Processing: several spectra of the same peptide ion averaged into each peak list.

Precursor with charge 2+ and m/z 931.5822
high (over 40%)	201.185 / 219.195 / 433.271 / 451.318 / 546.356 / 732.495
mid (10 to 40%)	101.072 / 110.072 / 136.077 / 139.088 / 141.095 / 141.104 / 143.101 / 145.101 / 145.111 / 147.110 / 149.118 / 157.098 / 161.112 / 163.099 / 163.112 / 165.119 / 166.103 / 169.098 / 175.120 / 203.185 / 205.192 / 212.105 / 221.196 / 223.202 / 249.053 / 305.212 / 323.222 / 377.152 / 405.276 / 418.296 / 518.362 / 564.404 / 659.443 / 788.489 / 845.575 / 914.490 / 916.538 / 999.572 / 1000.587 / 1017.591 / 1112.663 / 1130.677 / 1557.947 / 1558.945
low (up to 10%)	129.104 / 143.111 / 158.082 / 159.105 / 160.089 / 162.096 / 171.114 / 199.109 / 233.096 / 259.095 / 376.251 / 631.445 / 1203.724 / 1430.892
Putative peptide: (itraq8)-QLLEQTLPAIK(itraq8) (confidence 0.99)
Mods: an iTRAQ 8-plex tag on the N-terminus and an iTRAQ 8-plex tag on K11
Formula: C71[13C]14H148N20[15N]2O23
Source protein: Bifunctional polymyxin resistance protein ArnA (arnA, P77398)
Position in protein: 171-181
Residues the ladder does not order: P8-A9
Identified fragments: b1 (433.271), y1 (451.318), y4 (732.495), b2 (546.356), whole tag (305.212), b3 (659.443), b4 (788.489), b6 (1017.591), b7 (1130.677), b5 (916.538), b6-H2O (999.572), imm. Q (101.072), b7-H2O (1112.663), a2 (518.362), y2 (564.404), a1 (405.276), y5 (845.575), b6-H2O isotope (1000.587), a3 (631.445), y8 (1203.724)

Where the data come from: Sample species: Escherichia coli. Ion dissociation was performed by HCD.